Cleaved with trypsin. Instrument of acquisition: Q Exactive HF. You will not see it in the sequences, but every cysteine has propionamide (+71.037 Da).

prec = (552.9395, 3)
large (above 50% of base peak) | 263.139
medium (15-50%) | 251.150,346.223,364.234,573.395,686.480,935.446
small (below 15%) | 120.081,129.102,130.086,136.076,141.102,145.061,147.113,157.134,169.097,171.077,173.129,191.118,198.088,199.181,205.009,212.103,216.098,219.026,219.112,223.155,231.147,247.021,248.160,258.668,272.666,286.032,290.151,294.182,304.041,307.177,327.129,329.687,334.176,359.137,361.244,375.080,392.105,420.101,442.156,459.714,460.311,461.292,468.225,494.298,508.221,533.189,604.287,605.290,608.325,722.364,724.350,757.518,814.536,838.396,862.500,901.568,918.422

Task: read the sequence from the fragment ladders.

The precursor appears at m/z 552.9395 with charge 3+; its neutral mass is 1655.797 Da.

From a start of water plus a proton (19.018), the y ions read from the C-terminal end:
y1 147.113: +128.095 = K
y2 294.182: +147.069 = F
y4 494.298: +200.116 = a gap (could be L/I + S, or T + V, in either order)
y6 724.350: +230.052 = a mass that would fit D + D
y7 838.396: +114.046 = N
y8 935.446: +97.050 = P
Interval from the last y ion to the full peptide (MH+): 721.36 = unidentified residues

b series | from N-terminus | start H+ (1.007):
b2 251.150: +250.143 = a gap (could be H + L/I, in either order)
b3 364.234: +113.084 = L/I
b4 461.292: +97.058 = P
b5 608.325: +147.033 = M(+15.99)
b6 722.364: +114.039 = N

Reading, N- to C-terminus: <gap 250.143>LPM[Oxidation]NPN<gap 230.052><gap 200.116>FK (unresolved stretches are given as masses). Leu and Ile weigh the same, so both are written L.

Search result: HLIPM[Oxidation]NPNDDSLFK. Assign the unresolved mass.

250.143 = HL (calculated 250.143)
230.052 = DD (calculated 230.054)
200.116 = SL (calculated 200.116)
The peptide's calculated mass is 1655.798 Da.

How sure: secure
Peaks accounted for:
mz,ion
120.08,Imm-F
129.10,y1-H2O
130.09,y1-NH3
147.11,y1
223.16,a2
231.15,b4 2+
251.15,b2
294.18,y2
327.13,int PND
346.22,b3-H2O
359.14,int PM[Oxidation]N
364.23,b3
442.16,int PNDD
459.71,y8-NH3 2+
461.29,b4
468.23,y8 2+
494.30,y4
608.33,b5
722.36,b6
724.35,y6
838.40,y7
918.42,y8-NH3
935.45,y8